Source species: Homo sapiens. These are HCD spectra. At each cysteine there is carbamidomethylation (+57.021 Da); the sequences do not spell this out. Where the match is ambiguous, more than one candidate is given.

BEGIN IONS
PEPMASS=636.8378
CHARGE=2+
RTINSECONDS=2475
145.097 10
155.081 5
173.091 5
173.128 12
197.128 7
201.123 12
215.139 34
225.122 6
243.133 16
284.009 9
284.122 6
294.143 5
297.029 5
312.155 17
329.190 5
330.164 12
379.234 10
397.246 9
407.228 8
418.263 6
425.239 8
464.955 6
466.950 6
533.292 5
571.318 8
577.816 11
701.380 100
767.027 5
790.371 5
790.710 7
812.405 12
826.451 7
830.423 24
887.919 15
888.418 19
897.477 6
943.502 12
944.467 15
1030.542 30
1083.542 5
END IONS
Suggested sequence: ELSLEPADSLAK (confident)
PTMs: none; Mass error: +0.1 ppm; Intensity explained: 59%; Bond coverage: 6 of 11; Precursor neutral mass: 1271.661 Da; Residues whose order the peaks leave open: E1-L2, P6-A7, S9-K12
Peak identities: 201.12 y2-NH3, 215.14 a2, 225.12 b2-H2O, 243.13 b2, 284.12 PAD internal, 312.16 b3-H2O, 330.16 b3, 418.26 y4, 425.24 b4-H2O, 533.29 y5, 701.38 y7, 812.41 y8-H2O, 830.42 y8, 943.50 y9, 1030.54 y10